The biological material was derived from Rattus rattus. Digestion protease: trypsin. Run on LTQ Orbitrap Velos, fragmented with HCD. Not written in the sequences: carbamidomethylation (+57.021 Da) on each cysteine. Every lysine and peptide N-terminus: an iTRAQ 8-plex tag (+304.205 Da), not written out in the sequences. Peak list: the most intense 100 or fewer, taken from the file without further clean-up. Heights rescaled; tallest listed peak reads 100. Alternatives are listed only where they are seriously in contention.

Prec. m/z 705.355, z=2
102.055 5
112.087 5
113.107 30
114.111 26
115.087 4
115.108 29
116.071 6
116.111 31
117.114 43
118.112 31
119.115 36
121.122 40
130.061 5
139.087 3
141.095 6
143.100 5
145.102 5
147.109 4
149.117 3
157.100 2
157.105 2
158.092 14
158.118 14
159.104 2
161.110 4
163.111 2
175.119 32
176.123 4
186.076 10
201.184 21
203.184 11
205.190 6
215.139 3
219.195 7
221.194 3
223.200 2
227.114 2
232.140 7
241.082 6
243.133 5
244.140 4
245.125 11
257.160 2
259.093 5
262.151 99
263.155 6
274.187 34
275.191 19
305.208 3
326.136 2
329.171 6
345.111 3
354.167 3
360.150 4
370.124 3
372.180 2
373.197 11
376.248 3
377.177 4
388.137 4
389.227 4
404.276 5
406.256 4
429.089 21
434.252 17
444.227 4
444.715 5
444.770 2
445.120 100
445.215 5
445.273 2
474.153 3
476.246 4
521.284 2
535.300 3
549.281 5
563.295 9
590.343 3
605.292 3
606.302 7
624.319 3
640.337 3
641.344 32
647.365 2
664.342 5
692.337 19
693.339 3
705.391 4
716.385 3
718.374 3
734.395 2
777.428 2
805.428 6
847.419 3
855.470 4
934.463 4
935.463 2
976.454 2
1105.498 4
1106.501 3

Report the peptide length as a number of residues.
It contains 9 residues.

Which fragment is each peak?
175.119 = y1+ +R; 262.151 = y2+ +S; 377.177 = y3+ +D; 476.246 = y4+ +V; 605.292 = y5+ +E; 718.374 = y6+ +I; 847.419 = y7+ +E; 976.454 = y8+ +E; 434.252 = b1+ +E; 563.295 = b2+ +E; 692.337 = b3+ +E; 805.428 = b4+ +I; 934.463 = b5+ +E; 157.105 = y1-H2O+; 158.092 = y1-NH3+; 244.140 = y2-H2O+; 245.125 = y2-NH3+; 360.150 = y3-NH3+; 406.256 = a1+; 535.300 = a2+; 664.342 = a3+; 777.428 = a4+; 354.167 = int. EEI-H2O; 372.180 = int. EEI; 102.055 = immonium E; 112.087 = immonium R-NH3; 305.208 = tag ion; 113.107 = tag reporter; 114.111 = tag reporter; 115.108 = tag reporter; 116.111 = tag reporter; 117.114 = tag reporter; 118.112 = tag reporter; 119.115 = tag reporter; 121.122 = tag reporter; 176.123 = y1+ isotope; 263.155 = y2+ isotope; 693.339 = b3+ isotope; 935.463 = b5+ isotope

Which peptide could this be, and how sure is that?
#1 EEEIEVDSR: 99%